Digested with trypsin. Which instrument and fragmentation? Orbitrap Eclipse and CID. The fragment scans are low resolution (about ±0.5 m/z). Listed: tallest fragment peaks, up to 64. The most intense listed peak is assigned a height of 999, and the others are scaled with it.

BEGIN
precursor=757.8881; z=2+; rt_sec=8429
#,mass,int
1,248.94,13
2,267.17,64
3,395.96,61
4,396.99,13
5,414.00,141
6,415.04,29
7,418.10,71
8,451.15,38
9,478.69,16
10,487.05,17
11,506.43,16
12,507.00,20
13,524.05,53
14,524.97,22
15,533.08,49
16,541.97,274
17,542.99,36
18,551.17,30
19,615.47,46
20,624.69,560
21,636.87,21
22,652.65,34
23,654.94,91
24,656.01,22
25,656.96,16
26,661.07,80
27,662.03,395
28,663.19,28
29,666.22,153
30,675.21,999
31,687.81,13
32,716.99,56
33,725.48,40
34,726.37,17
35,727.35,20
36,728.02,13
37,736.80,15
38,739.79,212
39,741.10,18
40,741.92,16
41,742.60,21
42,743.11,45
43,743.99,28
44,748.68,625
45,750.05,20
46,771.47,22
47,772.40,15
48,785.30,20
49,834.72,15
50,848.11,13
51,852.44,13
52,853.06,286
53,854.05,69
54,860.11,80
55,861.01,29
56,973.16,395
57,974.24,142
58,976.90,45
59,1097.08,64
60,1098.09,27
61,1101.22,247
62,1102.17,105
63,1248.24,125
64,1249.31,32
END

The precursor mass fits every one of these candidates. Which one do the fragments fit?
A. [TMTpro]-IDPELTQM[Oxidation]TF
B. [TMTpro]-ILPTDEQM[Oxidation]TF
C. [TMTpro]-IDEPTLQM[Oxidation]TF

The answer is C. b and y ions with a match: 9 for A, 8 for B and 13 for C.

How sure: confident, 99%
Peak assignments: [(395.96, "y3-H2O"), (396.99, "y3-H2O 13C"), (414.00, "y3"), (415.04, "y3 13C"), (418.10, "b1"), (533.08, "b2"), (541.97, "y4"), (542.99, "y4 13C"), (636.87, "y5-H2O"), (654.94, "y5"), (656.01, "y5 13C"), (662.03, "b3"), (663.19, "b3 13C"), (748.68, "parent-H2O^2+"), (853.06, "y7"), (854.05, "y7 13C"), (860.11, "b5"), (861.01, "b5 13C"), (973.16, "b6"), (974.24, "b6 13C"), (1097.08, "y9"), (1098.09, "y9 13C"), (1101.22, "b7"), (1102.17, "b7 13C"), (1248.24, "b8"), (1249.31, "b8 13C")]